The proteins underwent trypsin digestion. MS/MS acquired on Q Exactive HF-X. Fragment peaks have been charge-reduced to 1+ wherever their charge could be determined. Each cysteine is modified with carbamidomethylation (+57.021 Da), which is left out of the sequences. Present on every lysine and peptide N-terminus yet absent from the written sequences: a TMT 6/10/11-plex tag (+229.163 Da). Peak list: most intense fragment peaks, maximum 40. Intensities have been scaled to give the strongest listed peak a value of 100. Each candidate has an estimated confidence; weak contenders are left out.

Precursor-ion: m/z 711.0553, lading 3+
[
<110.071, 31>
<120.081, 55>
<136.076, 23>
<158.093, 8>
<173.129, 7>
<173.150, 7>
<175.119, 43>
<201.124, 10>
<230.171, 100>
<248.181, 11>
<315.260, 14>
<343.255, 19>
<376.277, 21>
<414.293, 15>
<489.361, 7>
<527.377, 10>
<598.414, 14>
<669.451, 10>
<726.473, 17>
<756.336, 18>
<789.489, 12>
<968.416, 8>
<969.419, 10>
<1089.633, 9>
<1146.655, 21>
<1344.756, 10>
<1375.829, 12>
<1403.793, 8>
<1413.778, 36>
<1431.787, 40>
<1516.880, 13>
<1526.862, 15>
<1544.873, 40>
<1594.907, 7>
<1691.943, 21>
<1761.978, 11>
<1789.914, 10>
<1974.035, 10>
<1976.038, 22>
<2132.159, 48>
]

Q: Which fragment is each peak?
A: 175.119 y1 +R; 756.336 y6; 968.416 y8 +PD; 343.255 b1 +L; 414.293 b2 +A; 527.377 b3 +L; 598.414 b4 +A; 669.451 b5 +A; 726.473 b6 +G; 1375.829 b12; 158.093 y1-NH3; 315.260 a1; 136.076 imm(Y); 230.171 cleaved tag

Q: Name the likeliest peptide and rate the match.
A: LALAAGPALRPDMSYAER (confidence 99%)

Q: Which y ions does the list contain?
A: y1, y6 and y8.

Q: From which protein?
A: Atrophin-1 (ATN1, P54259), residues 1003 to 1020.